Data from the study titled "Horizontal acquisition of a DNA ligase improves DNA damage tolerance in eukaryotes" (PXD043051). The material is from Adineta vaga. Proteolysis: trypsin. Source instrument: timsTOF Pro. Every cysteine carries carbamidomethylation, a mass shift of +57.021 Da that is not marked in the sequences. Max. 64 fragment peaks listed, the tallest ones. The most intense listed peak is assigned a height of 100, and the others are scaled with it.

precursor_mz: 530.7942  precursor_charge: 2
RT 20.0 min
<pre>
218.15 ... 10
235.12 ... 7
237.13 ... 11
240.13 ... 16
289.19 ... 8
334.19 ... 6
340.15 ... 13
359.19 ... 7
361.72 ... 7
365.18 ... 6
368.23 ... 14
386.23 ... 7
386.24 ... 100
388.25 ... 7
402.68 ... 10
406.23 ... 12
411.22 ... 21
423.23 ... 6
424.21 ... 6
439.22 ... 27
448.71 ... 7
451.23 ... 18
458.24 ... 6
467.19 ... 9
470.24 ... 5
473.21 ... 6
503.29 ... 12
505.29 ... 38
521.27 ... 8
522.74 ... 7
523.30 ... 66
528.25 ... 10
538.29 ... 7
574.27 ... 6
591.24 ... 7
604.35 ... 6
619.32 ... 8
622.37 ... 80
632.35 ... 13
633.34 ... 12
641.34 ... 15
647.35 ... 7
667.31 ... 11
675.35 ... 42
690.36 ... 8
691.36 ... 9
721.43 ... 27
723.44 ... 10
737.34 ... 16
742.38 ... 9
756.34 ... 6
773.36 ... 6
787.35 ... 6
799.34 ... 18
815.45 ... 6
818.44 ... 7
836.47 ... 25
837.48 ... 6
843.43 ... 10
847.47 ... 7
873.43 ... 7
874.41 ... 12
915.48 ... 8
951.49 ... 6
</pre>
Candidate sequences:
- [-18.0106]-EIDVVHPAAK	0.75
Fragment ions:
y2: 218.15
int HP: 235.12
int VH: 237.13
int PAA: 240.13
y3: 289.19
int VHP: 334.19
b3: 340.15
y4-H2O: 368.23
y4: 386.24
a4: 411.22
b4: 439.22
int DVVH: 451.23
y5: 523.30
b5: 538.29
y6: 622.37
a6: 647.35
b6: 675.35
y7: 721.43
a8: 815.45
y8: 836.47
b8: 843.43